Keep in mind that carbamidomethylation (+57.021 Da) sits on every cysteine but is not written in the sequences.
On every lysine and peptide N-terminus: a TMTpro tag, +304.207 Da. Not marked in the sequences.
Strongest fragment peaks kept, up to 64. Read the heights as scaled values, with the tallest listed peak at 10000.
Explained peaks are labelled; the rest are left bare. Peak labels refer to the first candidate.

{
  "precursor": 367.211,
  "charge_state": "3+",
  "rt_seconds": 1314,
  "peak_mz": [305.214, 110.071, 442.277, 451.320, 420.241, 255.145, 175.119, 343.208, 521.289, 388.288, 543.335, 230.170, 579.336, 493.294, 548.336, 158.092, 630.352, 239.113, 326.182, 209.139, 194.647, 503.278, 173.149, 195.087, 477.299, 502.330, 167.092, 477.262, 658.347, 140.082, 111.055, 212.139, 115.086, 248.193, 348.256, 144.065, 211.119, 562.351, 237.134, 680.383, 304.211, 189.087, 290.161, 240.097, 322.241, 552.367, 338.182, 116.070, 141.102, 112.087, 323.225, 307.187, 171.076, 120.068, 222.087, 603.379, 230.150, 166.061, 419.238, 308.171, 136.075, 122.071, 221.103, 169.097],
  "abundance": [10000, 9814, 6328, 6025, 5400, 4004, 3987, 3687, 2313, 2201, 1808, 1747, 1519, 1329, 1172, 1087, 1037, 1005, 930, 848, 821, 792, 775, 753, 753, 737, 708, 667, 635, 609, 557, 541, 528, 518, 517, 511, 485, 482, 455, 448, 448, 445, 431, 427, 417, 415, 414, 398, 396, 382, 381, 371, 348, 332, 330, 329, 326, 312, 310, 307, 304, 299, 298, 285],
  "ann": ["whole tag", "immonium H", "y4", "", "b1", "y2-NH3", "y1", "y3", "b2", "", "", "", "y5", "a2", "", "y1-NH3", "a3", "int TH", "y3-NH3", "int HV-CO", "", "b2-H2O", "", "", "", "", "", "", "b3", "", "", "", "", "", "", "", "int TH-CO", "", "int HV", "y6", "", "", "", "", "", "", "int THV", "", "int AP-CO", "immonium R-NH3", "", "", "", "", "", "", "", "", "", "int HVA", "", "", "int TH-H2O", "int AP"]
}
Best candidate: DTHVAPR (highly likely, 95%)
Formula: C41[13C]7H79N13[15N]2O14
Calculated mass: 1098.6106 Da
Intensity explained: 67%
Protein match: Ubiquitin carboxyl-terminal hydrolase 4 (Usp4, P35123)
Species: Mus musculus
Measured neutral mass: 1098.611 Da
Order taken from the database: A5-P6

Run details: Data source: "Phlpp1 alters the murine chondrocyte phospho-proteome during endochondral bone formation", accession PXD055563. In terms of species, the sample is from Mus musculus. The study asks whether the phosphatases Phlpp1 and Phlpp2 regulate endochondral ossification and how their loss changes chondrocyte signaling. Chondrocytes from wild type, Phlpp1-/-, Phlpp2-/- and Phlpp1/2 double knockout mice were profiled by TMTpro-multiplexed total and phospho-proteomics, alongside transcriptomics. Sample details: material: chondrocytes; extract: total protein (unenriched); fraction: 03. enzyme=trypsin. Spectra were acquired on Orbitrap Fusion Lumos.